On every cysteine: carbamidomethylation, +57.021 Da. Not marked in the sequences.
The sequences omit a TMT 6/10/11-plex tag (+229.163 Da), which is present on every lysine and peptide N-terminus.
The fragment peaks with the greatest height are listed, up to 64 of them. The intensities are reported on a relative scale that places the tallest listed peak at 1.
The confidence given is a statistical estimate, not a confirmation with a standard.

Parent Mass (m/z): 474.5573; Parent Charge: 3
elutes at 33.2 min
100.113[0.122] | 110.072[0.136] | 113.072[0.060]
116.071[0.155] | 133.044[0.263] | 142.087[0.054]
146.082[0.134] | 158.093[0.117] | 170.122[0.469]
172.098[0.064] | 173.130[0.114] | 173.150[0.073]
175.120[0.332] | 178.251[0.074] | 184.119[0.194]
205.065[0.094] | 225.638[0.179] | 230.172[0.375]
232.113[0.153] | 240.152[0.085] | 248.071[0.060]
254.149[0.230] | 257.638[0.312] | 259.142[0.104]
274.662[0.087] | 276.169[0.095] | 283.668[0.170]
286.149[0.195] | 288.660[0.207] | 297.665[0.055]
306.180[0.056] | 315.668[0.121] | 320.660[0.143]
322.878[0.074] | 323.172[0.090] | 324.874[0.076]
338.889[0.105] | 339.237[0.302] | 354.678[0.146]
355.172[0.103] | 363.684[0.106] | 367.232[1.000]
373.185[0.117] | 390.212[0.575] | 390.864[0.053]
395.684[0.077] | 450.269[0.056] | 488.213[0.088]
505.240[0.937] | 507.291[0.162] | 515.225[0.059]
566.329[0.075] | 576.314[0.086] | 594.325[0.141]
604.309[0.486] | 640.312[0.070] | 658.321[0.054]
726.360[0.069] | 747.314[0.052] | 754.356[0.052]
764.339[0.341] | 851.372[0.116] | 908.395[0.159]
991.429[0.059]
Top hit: HM(ox)GSCVDNTR, very strong
Chemical formula: C52[13C]4H93N18[15N]O20S2 | Explained intensity: 66% | Bond coverage: 9 of 9 | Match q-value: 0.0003 | Protein match: Carbon monoxide dehydrogenase (Dhaf_3792, B8FRP8) | Protein positions: 523-532 | Neutral mass: 1420.650 Da | Termini: one end was not made by the enzyme | Residues whose order the peaks leave open: none
Ions assigned:
110.072: immonium H
133.044: immonium C(cam)
158.093: y1-NH3
175.120: y1
184.119: b1²⁺
205.065: int M(ox)G
230.172: tag ion
248.071: int SC
257.638: b2²⁺
259.142: y2-NH3
276.169: y2
286.149: b3²⁺
320.660: b4-H2O²⁺
339.237: a1
367.232: b1
373.185: y3-NH3
390.212: y3
450.269: b2-CH4SO
488.213: y4-NH3
505.240: y4
507.291: b3-CH4SO
594.325: b4-CH4SO
604.309: y5
640.312: b4-H2O
658.321: b4
747.314: y6-NH3
754.356: b5-CH4SO
764.339: y6
851.372: y7
908.395: y8
991.429: y9-CH4SO

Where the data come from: Derived from Desulfitobacterium hafniense DCB-2. Conditions of this sample: strain: DCB-2; material: cells; extract: OFF-Gel peptide fraction; fraction: 09. The protein sample was treated with trypsin for digestion. The fragmentation method was HCD, and the measurements were made on Orbitrap Fusion Lumos.